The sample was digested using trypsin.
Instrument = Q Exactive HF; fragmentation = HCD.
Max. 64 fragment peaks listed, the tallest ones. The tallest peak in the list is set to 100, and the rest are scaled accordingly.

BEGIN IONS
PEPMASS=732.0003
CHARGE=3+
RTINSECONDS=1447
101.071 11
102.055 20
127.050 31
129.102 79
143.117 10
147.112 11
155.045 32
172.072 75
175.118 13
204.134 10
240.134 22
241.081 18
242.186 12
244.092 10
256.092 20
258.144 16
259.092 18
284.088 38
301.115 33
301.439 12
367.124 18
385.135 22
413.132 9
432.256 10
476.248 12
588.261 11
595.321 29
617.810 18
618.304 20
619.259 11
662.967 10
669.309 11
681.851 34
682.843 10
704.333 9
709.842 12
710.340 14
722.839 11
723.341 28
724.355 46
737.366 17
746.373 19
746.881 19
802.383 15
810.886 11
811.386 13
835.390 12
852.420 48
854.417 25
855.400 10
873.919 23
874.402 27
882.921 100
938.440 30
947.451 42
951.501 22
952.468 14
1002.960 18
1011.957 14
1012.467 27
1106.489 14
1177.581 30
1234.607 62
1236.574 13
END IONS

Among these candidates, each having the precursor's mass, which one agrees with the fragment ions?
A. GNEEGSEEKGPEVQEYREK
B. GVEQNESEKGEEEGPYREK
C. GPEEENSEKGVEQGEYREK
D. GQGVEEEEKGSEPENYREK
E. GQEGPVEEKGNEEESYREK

Answer: A
Tally of matched b and y ions: 19 for A, 3 for B, 4 for C, 3 for D and 4 for E.

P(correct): 99%
Ions assigned:
y1+: 147.112
y3+: 432.256
y4+: 595.321
y5+: 724.355
y6+: 852.420
y7+: 951.501
y7++: 476.248
y9+: 1177.581
y10+: 1234.607
y10++: 617.810
y11++: 681.851
y12++: 746.373
y13++: 810.886
y14++: 854.417
y15++: 882.921
y16++: 947.451
y17++: 1011.957
b2+: 172.072
b3+: 301.115
y1-H2O+: 129.102
y2-H2O+: 258.144
y6-NH3+: 835.390
y12-H2O++: 737.366
y13-NH3++: 802.383
y15-H2O++: 873.919
y15-NH3++: 874.402
y16-H2O++: 938.440
y17-H2O++: 1002.960
b2-NH3+: 155.045
b3-NH3+: 284.088
b4-NH3+: 413.132
int EE-H2O: 241.081
int NE: 244.092
int EE: 259.092
Q immonium: 101.071
E immonium: 102.055
y12++ iso1: 746.881
y13++ iso1: 811.386
y17++ iso1: 1012.467